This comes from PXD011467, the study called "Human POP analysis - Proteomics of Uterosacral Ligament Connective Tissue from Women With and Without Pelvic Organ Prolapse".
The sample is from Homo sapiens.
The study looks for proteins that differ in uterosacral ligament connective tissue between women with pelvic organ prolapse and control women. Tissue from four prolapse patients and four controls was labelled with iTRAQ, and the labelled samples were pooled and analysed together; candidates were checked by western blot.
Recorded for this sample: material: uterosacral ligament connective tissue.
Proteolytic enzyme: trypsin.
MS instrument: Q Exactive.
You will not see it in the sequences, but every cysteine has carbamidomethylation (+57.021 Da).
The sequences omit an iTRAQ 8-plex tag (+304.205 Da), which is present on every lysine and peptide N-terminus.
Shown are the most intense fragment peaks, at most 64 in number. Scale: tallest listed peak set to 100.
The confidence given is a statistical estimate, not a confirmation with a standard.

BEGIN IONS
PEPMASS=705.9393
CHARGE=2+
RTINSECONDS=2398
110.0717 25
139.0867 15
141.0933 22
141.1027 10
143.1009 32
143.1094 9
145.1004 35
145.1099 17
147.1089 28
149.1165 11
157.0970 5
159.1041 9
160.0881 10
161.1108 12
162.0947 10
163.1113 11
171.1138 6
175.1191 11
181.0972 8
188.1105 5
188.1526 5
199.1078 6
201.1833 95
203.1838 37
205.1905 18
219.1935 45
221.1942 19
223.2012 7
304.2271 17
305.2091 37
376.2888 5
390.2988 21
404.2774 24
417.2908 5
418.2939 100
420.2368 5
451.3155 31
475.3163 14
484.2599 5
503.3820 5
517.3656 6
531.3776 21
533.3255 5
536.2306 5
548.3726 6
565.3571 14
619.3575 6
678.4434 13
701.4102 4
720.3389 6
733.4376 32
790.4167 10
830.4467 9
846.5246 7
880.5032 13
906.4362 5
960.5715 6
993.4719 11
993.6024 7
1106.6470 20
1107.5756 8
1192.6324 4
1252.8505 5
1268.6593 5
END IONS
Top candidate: LISDINK
Posterior probability: 95%
Elemental formula: C49[13C]14H111N15[15N]2O18; Monoisotopic mass: 1409.8703 Da; Precursor mass error: -4.5 ppm; Matched intensity: 30%; Cleavages seen: 5 of 6; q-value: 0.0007; Precursor neutral mass: 1409.864 Da
Peak assignments: 305.2091 = cleaved tag, 390.2988 = a1, 418.2939 = b1, 451.3155 = y1, 503.3820 = a2, 531.3776 = b2, 565.3571 = y2, 678.4434 = y3, 733.4376 = b4, 846.5246 = b5, 880.5032 = y5, 960.5715 = b6, 993.6024 = y6